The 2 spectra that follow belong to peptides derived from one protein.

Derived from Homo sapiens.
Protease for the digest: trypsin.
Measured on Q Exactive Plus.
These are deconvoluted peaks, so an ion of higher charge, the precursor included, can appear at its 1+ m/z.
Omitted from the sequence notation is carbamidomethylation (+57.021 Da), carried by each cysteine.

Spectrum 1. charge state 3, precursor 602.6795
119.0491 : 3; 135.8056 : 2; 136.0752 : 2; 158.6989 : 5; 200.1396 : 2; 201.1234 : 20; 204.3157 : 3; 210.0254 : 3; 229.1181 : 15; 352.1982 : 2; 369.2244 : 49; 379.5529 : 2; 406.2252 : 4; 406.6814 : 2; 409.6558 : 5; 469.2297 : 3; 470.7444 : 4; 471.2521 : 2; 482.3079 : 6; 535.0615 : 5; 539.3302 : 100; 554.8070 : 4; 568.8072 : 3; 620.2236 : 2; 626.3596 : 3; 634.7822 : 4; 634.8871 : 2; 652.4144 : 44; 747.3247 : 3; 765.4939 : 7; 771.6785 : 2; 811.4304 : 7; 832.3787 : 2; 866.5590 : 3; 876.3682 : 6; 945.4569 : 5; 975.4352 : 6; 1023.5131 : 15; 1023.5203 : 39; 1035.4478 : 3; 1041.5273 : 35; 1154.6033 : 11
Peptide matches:
* NLRLEGQETLLGLPPR	99%
What each peak is:
| m/z | ion |
|---|---|
| 200.1396 | a2 |
| 352.1982 | y3-NH3 |
| 369.2244 | y3 |
| 406.2252 | b7^2 |
| 470.7444 | b8^2 |
| 482.3079 | y4 |
| 539.3302 | y5 |
| 568.8072 | b10-H2O^2 |
| 626.3596 | b5 |
| 652.4144 | y6 |
| 765.4939 | y7 |
| 811.4304 | b7 |
| 866.5590 | y8 |
| 1023.5203 | b9-H2O |
| 1041.5273 | b9 |
| 1154.6033 | b10 |

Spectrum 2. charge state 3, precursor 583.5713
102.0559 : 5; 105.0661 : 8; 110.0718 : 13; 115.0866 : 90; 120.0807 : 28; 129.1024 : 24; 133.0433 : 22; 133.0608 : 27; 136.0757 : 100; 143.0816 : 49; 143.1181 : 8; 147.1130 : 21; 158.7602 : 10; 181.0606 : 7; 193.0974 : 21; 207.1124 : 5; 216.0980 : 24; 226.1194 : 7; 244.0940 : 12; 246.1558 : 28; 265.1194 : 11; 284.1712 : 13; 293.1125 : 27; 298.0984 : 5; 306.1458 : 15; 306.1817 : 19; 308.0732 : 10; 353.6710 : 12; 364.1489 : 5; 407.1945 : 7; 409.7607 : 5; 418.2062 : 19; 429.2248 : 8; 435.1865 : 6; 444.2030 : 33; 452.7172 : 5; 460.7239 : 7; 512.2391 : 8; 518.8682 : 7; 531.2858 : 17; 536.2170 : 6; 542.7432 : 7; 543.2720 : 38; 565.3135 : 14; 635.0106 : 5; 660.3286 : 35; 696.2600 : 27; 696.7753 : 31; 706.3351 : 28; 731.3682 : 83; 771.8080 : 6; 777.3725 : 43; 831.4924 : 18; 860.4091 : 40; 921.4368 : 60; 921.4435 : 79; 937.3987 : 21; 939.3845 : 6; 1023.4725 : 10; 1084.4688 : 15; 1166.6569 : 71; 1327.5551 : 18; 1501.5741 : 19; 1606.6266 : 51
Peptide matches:
* AASQCM[Oxidation]FCAYVCHK	99%
What each peak is:
| m/z | ion |
|---|---|
| 110.0718 | imm. H |
| 115.0866 | a2 |
| 120.0807 | imm. F |
| 129.1024 | y1-H2O |
| 133.0433 | imm. C(cam) |
| 136.0757 | imm. Y |
| 143.0816 | b2 |
| 147.1130 | y1 |
| 284.1712 | y2 |
| 353.6710 | y5^2 |
| 444.2030 | y3 |
| 536.2170 | y12^3 |
| 542.7432 | y8^2 |
| 543.2720 | y4 |
| 706.3351 | y5 |
| 777.3725 | y6 |
| 937.3987 | y7 |
| 1084.4688 | y8 |
| 1606.6266 | y12 |

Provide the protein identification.
PDZ domain-containing protein 8 (PDZD8, Q8NEN9).

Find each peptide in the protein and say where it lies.
AASQCMFCAYVCHK (865-878), NLRLEGQETLLGLPPR (904-919).

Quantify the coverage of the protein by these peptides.
Residues covered: 30; residues in the protein: 1154; coverage: 3%.